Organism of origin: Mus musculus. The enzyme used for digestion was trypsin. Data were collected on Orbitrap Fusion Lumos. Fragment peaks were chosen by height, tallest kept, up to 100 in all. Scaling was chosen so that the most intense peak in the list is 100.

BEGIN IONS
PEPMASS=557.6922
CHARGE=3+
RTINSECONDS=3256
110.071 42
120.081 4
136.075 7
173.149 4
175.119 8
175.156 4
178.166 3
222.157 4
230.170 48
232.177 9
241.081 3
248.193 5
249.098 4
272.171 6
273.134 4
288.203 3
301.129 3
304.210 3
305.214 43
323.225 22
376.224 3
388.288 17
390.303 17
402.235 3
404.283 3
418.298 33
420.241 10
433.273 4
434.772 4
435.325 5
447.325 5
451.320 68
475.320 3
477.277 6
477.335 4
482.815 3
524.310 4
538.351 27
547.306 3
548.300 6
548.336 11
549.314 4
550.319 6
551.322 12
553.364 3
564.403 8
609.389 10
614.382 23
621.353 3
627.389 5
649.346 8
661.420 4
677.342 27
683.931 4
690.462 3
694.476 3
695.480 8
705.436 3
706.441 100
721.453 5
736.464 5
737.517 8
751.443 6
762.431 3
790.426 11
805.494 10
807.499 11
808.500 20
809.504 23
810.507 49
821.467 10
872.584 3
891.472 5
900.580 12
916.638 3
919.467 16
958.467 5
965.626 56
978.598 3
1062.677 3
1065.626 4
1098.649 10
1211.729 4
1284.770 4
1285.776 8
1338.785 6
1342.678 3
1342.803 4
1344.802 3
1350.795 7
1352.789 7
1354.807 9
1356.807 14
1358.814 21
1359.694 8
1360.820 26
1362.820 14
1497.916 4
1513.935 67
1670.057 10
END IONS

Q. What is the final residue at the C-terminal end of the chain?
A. K (lysine).

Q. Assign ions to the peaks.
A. y1 at 451.320 | y2 at 538.351 | y3 at 609.389 | y4 at 706.441 | y5 at 821.467 | y6²⁺ at 627.389 | b1 at 418.298 | b3 at 965.626 | b4 at 1062.677 | y5-H2O²⁺ at 402.235 | a1 at 390.303 | cleaved tag at 305.214

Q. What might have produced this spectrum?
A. {"[TMTpro]-IK[TMTpro]DPASK[TMTpro]": "99%"}

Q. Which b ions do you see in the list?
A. b1, b3 and b4.